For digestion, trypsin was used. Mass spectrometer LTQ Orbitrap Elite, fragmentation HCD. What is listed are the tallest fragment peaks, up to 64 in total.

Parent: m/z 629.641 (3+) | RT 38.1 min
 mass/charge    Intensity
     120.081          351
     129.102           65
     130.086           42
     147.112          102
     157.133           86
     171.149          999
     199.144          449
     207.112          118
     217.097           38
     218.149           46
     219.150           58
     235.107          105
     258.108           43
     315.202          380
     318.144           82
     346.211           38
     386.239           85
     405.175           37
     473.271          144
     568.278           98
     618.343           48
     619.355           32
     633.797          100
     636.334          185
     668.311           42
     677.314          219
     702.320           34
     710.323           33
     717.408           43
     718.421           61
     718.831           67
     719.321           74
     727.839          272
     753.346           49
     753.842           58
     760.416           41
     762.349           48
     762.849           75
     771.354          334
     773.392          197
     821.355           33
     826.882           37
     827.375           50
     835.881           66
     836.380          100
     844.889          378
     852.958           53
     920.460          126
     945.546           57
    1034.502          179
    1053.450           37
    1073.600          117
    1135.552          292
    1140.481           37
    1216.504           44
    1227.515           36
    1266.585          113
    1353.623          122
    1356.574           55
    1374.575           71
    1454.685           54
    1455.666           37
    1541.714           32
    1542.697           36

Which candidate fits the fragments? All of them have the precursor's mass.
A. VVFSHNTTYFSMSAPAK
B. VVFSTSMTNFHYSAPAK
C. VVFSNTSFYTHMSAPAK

B fits best. Ion matches (b and y): 12 for A, 21 for B and 12 for C.

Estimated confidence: 99%
Interpreted peaks:
| m/z | ion |
|---|---|
| 120.081 | immonium F |
| 129.102 | y1-H2O |
| 130.086 | y1-NH3 |
| 147.112 | y1 |
| 171.149 | a2 |
| 199.144 | b2 |
| 207.112 | int(FS-CO) |
| 217.097 | int(FS-H2O) |
| 218.149 | y2 |
| 235.107 | int(FS) |
| 315.202 | y3 |
| 346.211 | b3 |
| 386.239 | y4 |
| 473.271 | y5 |
| 568.278 | y10 2+ |
| 633.797 | y11 2+ |
| 636.334 | y6 |
| 668.311 | y12-H2O 2+ |
| 677.314 | y12 2+ |
| 718.831 | y13-H2O 2+ |
| 719.321 | y13-NH3 2+ |
| 727.839 | y13 2+ |
| 762.349 | y14-H2O 2+ |
| 762.849 | y14-NH3 2+ |
| 771.354 | y14 2+ |
| 773.392 | y7 |
| 835.881 | y15-H2O 2+ |
| 836.380 | y15-NH3 2+ |
| 844.889 | y15 2+ |
| 920.460 | y8 |
| 1034.502 | y9 |
| 1135.552 | y10 |
| 1266.585 | y11 |
| 1353.623 | y12 |
| 1541.714 | y14 |